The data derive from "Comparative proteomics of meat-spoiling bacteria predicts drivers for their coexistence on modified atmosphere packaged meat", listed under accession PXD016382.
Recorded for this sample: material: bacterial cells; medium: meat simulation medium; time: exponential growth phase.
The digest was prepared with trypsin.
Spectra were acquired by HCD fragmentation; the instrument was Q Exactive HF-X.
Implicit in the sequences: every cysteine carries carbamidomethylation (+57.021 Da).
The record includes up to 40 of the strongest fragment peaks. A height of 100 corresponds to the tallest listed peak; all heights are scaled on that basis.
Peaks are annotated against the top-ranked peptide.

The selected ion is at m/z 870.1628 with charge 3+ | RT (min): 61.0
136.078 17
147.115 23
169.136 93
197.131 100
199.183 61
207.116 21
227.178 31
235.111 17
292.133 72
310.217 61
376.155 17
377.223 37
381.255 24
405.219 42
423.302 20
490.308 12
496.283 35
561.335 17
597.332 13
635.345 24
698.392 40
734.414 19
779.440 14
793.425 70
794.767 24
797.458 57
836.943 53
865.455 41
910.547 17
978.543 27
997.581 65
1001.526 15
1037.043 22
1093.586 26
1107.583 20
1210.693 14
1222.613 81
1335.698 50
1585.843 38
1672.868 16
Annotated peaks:
197.13  internal PV
169.14  internal PV-CO
793.43  y14^2
997.58  y9
310.22  internal LPV
199.18  a2
797.46  y7
836.94  y15^2
698.39  y6
1585.84  y14
496.28  internal PVLAD
227.18  b2
1093.59  y20^2
381.26  internal PVLA
794.77  y22^3
147.12  y1
1037.04  y19^2
423.30  b4
910.55  y8
376.16  internal PYD
136.08  immonium Y
561.34  y5
1672.87  y15
1001.53  y18^2
1210.69  y11
597.33  y11-NH3^2
Match: LLPVLADTLSPYDNVSIVHSDVLK - 99%
Modifications: none
Molecular formula: C119H194N28O37
Monoisotopic mass: 2607.4160 Da
Intensity explained: 67%
Bond coverage: 13 of 23
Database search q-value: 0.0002
Source protein: Ribosomal RNA small subunit methyltransferase A (rsmA, A0A2R8A3H1)
Position in protein: 85-108
Organism: Carnobacterium divergens
Precursor neutral mass: 2607.467 Da
Likely also present: AYGLIDEIMVNSSSLK [z=2] - b2 235.11, b3 292.13, b4 405.22, y6 635.35, y7 734.41, y8 865.46, y9 978.54, y10 1107.58, y11 1222.61, y12 1335.70